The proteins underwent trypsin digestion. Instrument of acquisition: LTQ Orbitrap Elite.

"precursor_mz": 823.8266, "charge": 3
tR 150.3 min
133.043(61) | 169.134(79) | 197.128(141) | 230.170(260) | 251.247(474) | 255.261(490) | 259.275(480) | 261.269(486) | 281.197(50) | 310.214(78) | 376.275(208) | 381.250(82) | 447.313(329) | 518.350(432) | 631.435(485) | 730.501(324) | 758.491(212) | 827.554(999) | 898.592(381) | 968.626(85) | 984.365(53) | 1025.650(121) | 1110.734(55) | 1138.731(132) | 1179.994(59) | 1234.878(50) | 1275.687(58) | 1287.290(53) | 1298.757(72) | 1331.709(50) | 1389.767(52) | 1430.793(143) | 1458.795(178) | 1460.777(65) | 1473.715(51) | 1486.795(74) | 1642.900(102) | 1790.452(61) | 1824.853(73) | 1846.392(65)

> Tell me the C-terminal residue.
Lysine, written K.

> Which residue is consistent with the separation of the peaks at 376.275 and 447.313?
The observed gap, 71.038, agrees with the residue mass of alanine (A), 71.037.

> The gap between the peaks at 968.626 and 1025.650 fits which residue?
Difference 57.024, in line with glycine (G) (residue mass 57.021).

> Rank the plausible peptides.
[TMT6plex]-GNK[TMT6plex]PIGLC[Carbamidomethyl]C[Carbamidomethyl]IAPVLAAK[TMT6plex]
Est. probability: 0.99
Could also be: nothing close

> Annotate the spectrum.
y1 +K[TMT6plex] = 376.275 | y2 +A = 447.313 | y3 +A = 518.350 | y4 +L = 631.435 | y5 +V = 730.501 | y6 +P = 827.554 | y7 +A = 898.592 | b3 +[TMT6plex]-GNK[TMT6plex] = 758.491 | b5 +PI = 968.626 | b6 +G = 1025.650 | b7 +L = 1138.731 | b8 +C[Carbamidomethyl] = 1298.757 | b9 +C[Carbamidomethyl] = 1458.795 | a7 = 1110.734 | a9 = 1430.793 | int PV-CO = 169.134 | int PV = 197.128 | int PVL = 310.214 | int PIGL = 381.250 | imm. C(cam) = 133.043 | intact tag = 230.170

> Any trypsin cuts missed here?
No, none.

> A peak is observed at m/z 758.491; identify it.
Peak m/z 758.491 -> b3: the first 3 residues (GNK), charge 1+.